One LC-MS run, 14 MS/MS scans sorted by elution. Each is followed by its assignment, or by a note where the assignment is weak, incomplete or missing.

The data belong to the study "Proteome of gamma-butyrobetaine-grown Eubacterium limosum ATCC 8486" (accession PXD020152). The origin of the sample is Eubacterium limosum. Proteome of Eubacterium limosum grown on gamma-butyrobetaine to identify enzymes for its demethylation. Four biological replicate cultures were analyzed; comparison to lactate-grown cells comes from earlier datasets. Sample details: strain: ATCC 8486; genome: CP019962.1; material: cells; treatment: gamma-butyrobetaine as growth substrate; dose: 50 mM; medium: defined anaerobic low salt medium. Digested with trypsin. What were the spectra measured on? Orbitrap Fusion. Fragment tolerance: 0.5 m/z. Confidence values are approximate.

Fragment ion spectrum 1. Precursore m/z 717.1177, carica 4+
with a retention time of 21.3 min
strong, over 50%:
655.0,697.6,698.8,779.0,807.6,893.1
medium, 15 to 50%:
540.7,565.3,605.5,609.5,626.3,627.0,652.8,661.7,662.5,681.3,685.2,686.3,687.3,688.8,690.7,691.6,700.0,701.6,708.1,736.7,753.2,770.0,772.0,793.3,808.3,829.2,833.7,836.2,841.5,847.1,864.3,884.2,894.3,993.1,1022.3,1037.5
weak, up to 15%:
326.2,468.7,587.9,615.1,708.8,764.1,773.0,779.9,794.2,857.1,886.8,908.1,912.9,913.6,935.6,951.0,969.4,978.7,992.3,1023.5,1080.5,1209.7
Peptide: ILVPMINEGIEVYAAGTASAADIDTAMK selected as M+1
Probability: 90%
Lower-ranked matches: none
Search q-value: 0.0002
Organism: Eubacterium limosum
Order not fixed by the main ion series: I1-V3, P4-I10, T17-A18, S19-A20, D22-I23, D24-K28
Labelled peaks: b3 at 326.2, y5 at 565.3, b11++ at 605.5, b12++ at 655.0, y14++ at 661.7, y15++ at 697.6, b14++ at 772.0, y16++ at 779.0, y7 at 793.3, y7 M+1 at 794.2, b15++ at 807.6, b16++ at 836.2, y8 at 864.3, y18++ at 893.1, y10 at 1022.3, y10 M+1 at 1023.5, b10 at 1080.5, b11 at 1209.7

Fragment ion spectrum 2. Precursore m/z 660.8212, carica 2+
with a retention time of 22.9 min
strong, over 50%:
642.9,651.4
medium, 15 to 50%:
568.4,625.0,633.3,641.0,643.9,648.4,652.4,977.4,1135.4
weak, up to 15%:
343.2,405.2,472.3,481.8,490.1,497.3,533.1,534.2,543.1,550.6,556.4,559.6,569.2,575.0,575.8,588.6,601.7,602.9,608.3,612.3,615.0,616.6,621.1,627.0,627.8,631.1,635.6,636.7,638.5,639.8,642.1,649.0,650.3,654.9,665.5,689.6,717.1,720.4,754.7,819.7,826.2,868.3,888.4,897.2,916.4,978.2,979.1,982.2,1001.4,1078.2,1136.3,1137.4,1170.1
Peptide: AIGTSENIEEEK selected as M+1
Probability: 98%
Lower-ranked matches: none
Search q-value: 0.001
Order not fixed by the main ion series: G3-T4, S5-I8, E10-K12
Labelled peaks: b4 at 343.2, y3 at 405.2, y4 at 534.2, y10++ at 568.4, y11++ at 625.0, precursor-H2O++ at 651.4, y8 at 977.4, y8 M+1 at 978.2, y10 at 1135.4, y10 M+1 at 1136.3

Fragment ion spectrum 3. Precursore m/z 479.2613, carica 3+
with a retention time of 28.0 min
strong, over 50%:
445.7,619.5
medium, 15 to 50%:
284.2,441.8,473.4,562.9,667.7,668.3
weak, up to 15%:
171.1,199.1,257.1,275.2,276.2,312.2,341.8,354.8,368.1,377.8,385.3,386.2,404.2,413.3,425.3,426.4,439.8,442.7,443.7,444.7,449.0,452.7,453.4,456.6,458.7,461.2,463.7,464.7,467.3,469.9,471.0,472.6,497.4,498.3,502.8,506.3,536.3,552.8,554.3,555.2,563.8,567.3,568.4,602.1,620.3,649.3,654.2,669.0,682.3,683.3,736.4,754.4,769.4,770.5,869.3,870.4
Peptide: TPLLELSN(deam)YEKK
Probability: 99%
Lower-ranked matches: none
Mass error: +1.0 ppm
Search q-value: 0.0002
Order not fixed by the main ion series: none
Labelled peaks: a2 at 171.1, b2 at 199.1, y2 at 275.2, a3 or y4++ at 284.2, b3 at 312.2, y5++ at 341.8, b7++ at 377.8, y6++ at 385.3, y3 at 404.2, b4 at 425.3, y7++ at 441.8, y11+++ at 445.7, precursor-H2O+++ at 473.4, y8++ at 506.3, b5-H2O at 536.3, b5 at 554.3, b5 M+1 at 555.2, y9++ at 562.9, y4 at 567.3, y4 M+1 at 568.4, y10++ at 619.5, y11++ at 667.7, y5 at 682.3, y5 M+1 at 683.3, b7-H2O at 736.4, b7 at 754.4, y6 at 769.4, y6 M+1 at 770.5, b8 at 869.3, b8 M+1 at 870.4

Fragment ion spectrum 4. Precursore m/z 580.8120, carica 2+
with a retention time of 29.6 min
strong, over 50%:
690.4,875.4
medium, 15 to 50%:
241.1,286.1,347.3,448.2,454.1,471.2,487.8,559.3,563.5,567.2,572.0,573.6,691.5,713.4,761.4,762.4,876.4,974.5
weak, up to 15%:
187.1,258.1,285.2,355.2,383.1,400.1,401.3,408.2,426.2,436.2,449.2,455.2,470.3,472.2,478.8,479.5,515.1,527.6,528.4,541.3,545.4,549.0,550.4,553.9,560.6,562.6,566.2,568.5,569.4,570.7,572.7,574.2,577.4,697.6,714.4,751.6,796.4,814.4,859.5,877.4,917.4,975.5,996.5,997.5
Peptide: N(deam)AVNALETTVK
Probability: 95%
Lower-ranked matches: none
Mass error: +0.8 ppm
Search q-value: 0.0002
Order not fixed by the main ion series: N1-A2, T9-K11
Labelled peaks: b2 at 187.1, a3 at 258.1, b3 at 286.1, y3 at 347.3, b4-NH3 at 383.1, b4 at 400.1, y4 at 448.2, y4 M+1 at 449.2, b5-NH3 at 454.1, b5-NH3 M+1 at 455.2, b5 at 471.2, b5 M+1 at 472.2, y9++ at 487.8, y5-H2O at 559.3, b6-H2O at 566.2, b6-NH3 at 567.2, precursor-H2O++ at 572.0, y5 at 577.4, y6 at 690.4, y6 M+1 at 691.5, b7 at 713.4, b7 M+1 at 714.4, y7 at 761.4, y7 M+1 at 762.4, b8-H2O at 796.4, b8 at 814.4, y8 at 875.4, y8 M+1 at 876.4, y9 at 974.5, y9 M+1 at 975.5, b10-H2O at 996.5

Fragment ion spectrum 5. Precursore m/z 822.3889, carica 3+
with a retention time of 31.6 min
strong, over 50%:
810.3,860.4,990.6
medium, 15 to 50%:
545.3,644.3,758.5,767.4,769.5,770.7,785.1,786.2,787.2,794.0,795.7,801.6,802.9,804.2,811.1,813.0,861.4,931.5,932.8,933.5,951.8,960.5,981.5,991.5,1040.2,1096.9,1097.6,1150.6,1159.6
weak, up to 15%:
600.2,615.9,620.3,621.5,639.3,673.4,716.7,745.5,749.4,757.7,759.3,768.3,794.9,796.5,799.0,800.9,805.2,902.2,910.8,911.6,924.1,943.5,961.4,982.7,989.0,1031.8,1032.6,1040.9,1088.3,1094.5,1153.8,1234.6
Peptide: GTLNVDGN(deam)GHTYDSTADTVGDLLK selected as M+1
Probability: 85%
Lower-ranked matches: another sequence or form - 15%
Order not fixed by the main ion series: G1-T2, L3-N4, G7-Y12, D21-L23
Labelled peaks: y5 at 545.3, b6 at 600.2, b12++ at 615.9, b7-H2O at 639.3, y6 at 644.3, b13++ at 673.4, b14++ at 716.7, y7 at 745.5, b15++ at 767.4, b16-H2O++ at 794.0, b16++ at 802.9, y8 at 860.4, y8 M+1 at 861.4, b18++ at 910.8, y9 at 931.5, b19++ at 960.5, b20++ at 989.0, y19++ at 990.6, y20++ at 1040.2, y22++ at 1153.8, b23++ at 1159.6, y12 at 1234.6

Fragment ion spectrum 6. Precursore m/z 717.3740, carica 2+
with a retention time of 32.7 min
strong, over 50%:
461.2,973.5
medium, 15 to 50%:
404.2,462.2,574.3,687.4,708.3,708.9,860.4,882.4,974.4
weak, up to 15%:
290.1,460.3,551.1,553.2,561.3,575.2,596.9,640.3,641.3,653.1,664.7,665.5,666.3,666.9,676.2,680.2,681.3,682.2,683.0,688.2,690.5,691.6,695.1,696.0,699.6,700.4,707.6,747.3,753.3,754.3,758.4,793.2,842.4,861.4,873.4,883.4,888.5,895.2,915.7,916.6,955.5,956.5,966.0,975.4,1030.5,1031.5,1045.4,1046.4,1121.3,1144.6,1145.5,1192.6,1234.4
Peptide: GAIFATDALLGNDR
Probability: 99%
Lower-ranked matches: none
Mass error: +1.7 ppm
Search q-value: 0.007
Organism: Eubacterium limosum
Cleavage: one end was not made by the enzyme
Order not fixed by the main ion series: G1-I3, D13-R14
Labelled peaks: y2 at 290.1, y3 at 404.2, b5 at 460.3, y4 at 461.2, y4 M+1 at 462.2, b6 at 561.3, y5 at 574.3, y5 M+1 at 575.2, y11++ at 596.9, b7 at 676.2, y6 at 687.4, y6 M+1 at 688.2, precursor-H2O++ at 708.3, b8 at 747.3, y7 at 758.4, b9-H2O at 842.4, b9 at 860.4, b9 M+1 at 861.4, y8 at 873.4, b10-H2O at 955.5, b10 at 973.5, b11 at 1030.5, b11 M+1 at 1031.5, y10 at 1045.4, y10 M+1 at 1046.4, b12 at 1144.6, b12 M+1 at 1145.5, y11 at 1192.6

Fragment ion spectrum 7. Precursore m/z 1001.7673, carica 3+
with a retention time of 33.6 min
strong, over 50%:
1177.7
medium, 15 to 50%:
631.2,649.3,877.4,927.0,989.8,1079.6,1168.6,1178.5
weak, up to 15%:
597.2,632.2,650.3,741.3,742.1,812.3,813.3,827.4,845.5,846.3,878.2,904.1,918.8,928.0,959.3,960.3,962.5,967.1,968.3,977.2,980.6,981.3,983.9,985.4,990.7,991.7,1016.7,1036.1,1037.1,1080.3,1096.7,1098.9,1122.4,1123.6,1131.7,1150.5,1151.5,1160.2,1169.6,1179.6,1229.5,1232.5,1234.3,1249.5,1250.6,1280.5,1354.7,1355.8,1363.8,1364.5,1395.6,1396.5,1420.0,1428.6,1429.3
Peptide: FEGN(deam)SIPVSAFVDNEDGTYM(ox)AGSSAYEK selected as M+1
Probability: 90%
Lower-ranked matches: none
Organism: Eubacterium limosum
Order not fixed by the main ion series: F1-I6, P7-V8, A10-F11, N14-E15, G17-Y19, G22-S23, S24-K28
Labelled peaks: y5 at 597.2, b6-H2O at 631.2, b6 at 649.3, b6 M+1 at 650.3, y7 at 741.3, y7 M+1 at 742.1, y8 at 812.3, b8-H2O at 827.4, y16++ at 877.4, y17++ at 927.0, y9 at 959.3, y9 M+1 at 960.3, b10-H2O at 985.4, y19++ at 1036.1, y20++ at 1079.6, b11 at 1150.5, b11 M+1 at 1151.5, y22-H2O++ at 1168.6, y22++ at 1177.7, b12-NH3 at 1232.5, b12 at 1249.5, b12 M+1 at 1250.6, y12 at 1280.5, b13 at 1364.5, y13 at 1395.6, y13 M+1 at 1396.5

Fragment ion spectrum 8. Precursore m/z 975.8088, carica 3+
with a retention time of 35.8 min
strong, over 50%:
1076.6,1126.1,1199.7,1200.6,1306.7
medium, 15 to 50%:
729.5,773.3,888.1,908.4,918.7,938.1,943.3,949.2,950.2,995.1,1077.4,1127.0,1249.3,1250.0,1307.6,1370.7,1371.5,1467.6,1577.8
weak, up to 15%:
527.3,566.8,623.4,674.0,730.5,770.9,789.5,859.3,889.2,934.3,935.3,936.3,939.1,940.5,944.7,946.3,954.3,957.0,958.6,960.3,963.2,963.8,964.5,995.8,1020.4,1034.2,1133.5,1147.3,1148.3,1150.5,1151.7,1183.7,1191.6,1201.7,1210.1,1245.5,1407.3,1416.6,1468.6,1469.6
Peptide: LAGADVFVYDVGM(ox)IPDLPADC(cam)EAVDKK selected as M+1
Probability: 99%
Lower-ranked matches: none
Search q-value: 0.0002
Organism: Eubacterium limosum
Order not fixed by the main ion series: L1-A2, G3-A4, D10-V11, M13-I14, P15-D16, L17-A19, D20-K27
Labelled peaks: b6 at 527.3, y11++ at 623.4, y13++ at 729.5, b8 at 773.3, y15++ at 859.3, y16++ at 888.1, b9 at 936.3, y8 at 964.5, y18++ at 995.1, y19++ at 1076.6, y20++ at 1126.1, b11 at 1150.5, y21++ at 1199.7, y11 at 1245.5, y22++ at 1249.3, y23++ at 1306.7, y25++ at 1370.7, b14 at 1467.6, b14 M+1 at 1468.6

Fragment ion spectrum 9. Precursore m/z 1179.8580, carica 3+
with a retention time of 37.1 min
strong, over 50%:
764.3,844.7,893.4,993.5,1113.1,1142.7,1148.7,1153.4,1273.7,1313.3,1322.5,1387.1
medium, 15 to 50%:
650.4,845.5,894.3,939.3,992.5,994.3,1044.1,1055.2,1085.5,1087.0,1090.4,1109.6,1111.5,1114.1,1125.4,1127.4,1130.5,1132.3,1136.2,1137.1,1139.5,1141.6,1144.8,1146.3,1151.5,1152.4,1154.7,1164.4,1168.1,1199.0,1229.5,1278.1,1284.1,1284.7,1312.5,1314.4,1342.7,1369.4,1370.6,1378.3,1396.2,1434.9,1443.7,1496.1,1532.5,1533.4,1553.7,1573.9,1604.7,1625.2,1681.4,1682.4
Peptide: IFLGDC(cam)LYSN(deam)KPYTMEAYDDFVENC(cam)SDIR selected as M+1
Probability: 65%
Lower-ranked matches: IFLGDC(cam)LYSNKPYTMEAYDDFVENC(cam)SDIR selected as M+2 - 25%
The 1 Da shift has two readings: isotope or deamidation.
Labelled peaks (first sequence): y5 at 650.4, y6 at 764.3, y7 at 893.4, y7 M+1 at 894.3, y8 at 992.5, y18++ at 1113.1, y9 at 1139.5, y19-H2O++ at 1168.1, y21++ at 1278.1, b11 at 1312.5, b22++ at 1322.5, y11 at 1369.4, b23++ at 1387.1, y24++ at 1496.1, y12 at 1532.5, y12 M+1 at 1533.4, y25++ at 1553.7, b27++ at 1625.2

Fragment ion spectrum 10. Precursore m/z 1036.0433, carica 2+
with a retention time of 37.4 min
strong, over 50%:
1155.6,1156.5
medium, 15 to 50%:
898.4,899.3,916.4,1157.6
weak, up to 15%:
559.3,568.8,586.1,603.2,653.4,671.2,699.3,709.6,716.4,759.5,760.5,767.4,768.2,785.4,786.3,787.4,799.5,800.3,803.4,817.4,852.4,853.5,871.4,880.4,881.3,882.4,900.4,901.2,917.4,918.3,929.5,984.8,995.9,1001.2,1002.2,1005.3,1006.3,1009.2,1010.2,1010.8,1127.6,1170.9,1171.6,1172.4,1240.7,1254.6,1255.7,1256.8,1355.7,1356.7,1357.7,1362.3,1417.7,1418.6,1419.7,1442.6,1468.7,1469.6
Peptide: INN(deam)MEITVPEGITVLEAAR
Probability: 45%
Lower-ranked matches: IN(deam)NMEITVPEGITVLEAAR - 40%
Too few site-determining ions to place the modification firmly.
Labelled peaks (first sequence): y5 at 559.3, b5 at 603.2, b6-NH3 at 699.3, b6 at 716.4, y7 at 759.5, y7 M+1 at 760.5, b7 at 817.4, b8-H2O at 898.4, b8-NH3 at 899.3, b8-NH3 M+1 at 900.4, b8 at 916.4, b8 M+1 at 917.4, y11 at 1155.6, y11 M+1 at 1156.5, a11 at 1171.6, y12 at 1254.6, y12 M+1 at 1255.7, y13 at 1355.7, y13 M+1 at 1356.7, y14 at 1468.7, y14 M+1 at 1469.6

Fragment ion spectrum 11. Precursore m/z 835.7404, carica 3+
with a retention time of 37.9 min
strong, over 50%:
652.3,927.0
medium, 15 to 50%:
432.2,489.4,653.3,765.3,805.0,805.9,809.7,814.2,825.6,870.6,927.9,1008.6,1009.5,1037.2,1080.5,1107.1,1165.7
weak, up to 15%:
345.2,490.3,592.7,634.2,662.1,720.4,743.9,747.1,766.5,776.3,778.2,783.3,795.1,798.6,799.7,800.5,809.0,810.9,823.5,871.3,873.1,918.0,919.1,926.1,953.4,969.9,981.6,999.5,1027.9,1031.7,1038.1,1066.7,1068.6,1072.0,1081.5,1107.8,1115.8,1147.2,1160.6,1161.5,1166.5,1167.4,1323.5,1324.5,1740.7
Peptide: VLGTGEYPDDLYLDGMIYGSAVR selected as M+1
Probability: 90%
Lower-ranked matches: none
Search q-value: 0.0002
Order not fixed by the main ion series: V1-Y7, P8-L11, A21-V22
Labelled peaks: y3 at 345.2, y4 at 432.2, y5 at 489.4, y5 M+1 at 490.3, y6-H2O at 634.2, y6 at 652.3, y6 M+1 at 653.3, b12++ at 662.1, b7 at 720.4, y7 at 765.3, y7 M+1 at 766.5, b14++ at 776.3, b15++ at 805.0, b16++ at 870.6, b17-H2O++ at 918.0, b17++ at 927.0, y9 at 953.4, b18-H2O++ at 999.5, b18++ at 1008.6, b19-H2O++ at 1027.9, b19++ at 1037.2, y10 at 1068.6, b20++ at 1080.5, b21-H2O++ at 1107.1, b11 at 1160.6, b22++ at 1165.7, b12 at 1323.5, b12 M+1 at 1324.5

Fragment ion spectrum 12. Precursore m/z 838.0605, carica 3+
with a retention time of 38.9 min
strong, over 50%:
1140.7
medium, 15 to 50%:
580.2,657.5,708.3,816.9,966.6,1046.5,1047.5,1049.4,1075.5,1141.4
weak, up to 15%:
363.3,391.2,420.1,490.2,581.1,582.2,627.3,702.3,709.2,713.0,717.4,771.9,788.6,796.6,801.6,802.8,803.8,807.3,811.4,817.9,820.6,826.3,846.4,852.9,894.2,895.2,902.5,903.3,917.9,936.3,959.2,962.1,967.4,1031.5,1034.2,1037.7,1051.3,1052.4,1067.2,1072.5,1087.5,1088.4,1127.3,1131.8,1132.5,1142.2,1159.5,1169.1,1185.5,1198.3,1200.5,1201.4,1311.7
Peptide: KLC(cam)DDENLVLIFDEVQC(cam)GMGR selected as M+1
Probability: 99%
Lower-ranked matches: none
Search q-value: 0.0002
Organism: Eubacterium limosum
Order not fixed by the main ion series: K1-V9
Labelled peaks: y3 at 363.3, y4 at 420.1, y5 at 580.2, y5 M+1 at 581.1, b11++ at 657.5, y6 at 708.3, y6 M+1 at 709.2, y12++ at 713.0, b13++ at 788.6, y7 at 807.3, b14++ at 852.9, b15++ at 902.5, y8 at 936.3, b16++ at 966.6, b17++ at 1046.5, y9 at 1051.3, b18++ at 1075.5, b9 at 1087.5, b9 M+1 at 1088.4, b19++ at 1140.7, b20++ at 1169.1, y10 at 1198.3, b10 at 1200.5, b10 M+1 at 1201.4, y11 at 1311.7

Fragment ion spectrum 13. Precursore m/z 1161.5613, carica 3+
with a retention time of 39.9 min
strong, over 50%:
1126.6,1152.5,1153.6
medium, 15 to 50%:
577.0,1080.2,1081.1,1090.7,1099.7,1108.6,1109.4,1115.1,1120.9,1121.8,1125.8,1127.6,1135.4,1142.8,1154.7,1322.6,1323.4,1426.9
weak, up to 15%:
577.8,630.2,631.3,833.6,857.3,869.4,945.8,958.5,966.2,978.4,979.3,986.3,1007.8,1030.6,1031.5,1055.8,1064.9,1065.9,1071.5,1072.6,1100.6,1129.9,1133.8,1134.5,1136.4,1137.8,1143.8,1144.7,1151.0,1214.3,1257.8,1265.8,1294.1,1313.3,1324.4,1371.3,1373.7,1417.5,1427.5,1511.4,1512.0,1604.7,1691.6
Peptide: ADGDDEAHPYDADFINALEVGLPPTGGLGIGIDR selected as M+2
Probability: 90%
Lower-ranked matches: none
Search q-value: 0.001
Organism: Eubacterium limosum
Order not fixed by the main ion series: A1-L18, G26-L28, G29-I30, G31-R34
Labelled peaks: y12++ at 577.0, y6 at 630.2, y9 at 857.3, y10 at 958.5, b18++ at 966.2, b19++ at 1030.6, b20++ or y31+++ at 1080.2, b21++ at 1108.6, y12-H2O at 1134.5, y12-NH3 at 1135.4, y12-NH3 M+1 at 1136.4, y12 at 1152.5, y12 M+1 at 1153.6, y13 at 1265.8, y14 at 1322.6, y14 M+1 at 1323.4, b30++ at 1511.4, a15 at 1604.7

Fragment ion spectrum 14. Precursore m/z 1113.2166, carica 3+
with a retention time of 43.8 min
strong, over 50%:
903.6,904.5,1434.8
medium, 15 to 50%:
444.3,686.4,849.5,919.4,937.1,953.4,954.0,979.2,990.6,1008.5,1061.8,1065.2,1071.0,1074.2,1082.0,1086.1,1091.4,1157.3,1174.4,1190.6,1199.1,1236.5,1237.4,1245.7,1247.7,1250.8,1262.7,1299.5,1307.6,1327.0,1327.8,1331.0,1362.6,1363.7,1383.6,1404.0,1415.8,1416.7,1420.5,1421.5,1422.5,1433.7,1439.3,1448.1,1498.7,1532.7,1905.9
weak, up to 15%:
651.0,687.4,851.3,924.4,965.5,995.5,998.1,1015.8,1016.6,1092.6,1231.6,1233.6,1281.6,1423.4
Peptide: GAGVC(cam)SPYEMAIALAENAVAN(deam)GVELYLETPVK
Probability: 90%
Lower-ranked matches: none
Mass error: +0.7 ppm
Order not fixed by the main ion series: G1-S6, P7-I12, E16-A18, E24-L25, T29-K32
Labelled peaks: y4 at 444.3, y6 at 686.4, y6 M+1 at 687.4, y7 at 849.5, b18++ at 903.6, y17++ at 924.4, b19++ at 953.4, y9 at 1091.4, y10 at 1190.6, b12 at 1236.5, y11 at 1247.7, b13 at 1307.6, b26++ at 1327.0, y12 at 1362.6, b27++ at 1383.6, y26++ at 1404.0, b14 at 1420.5, b14 M+1 at 1421.5, y13 at 1433.7, b28++ at 1448.1, y14 at 1532.7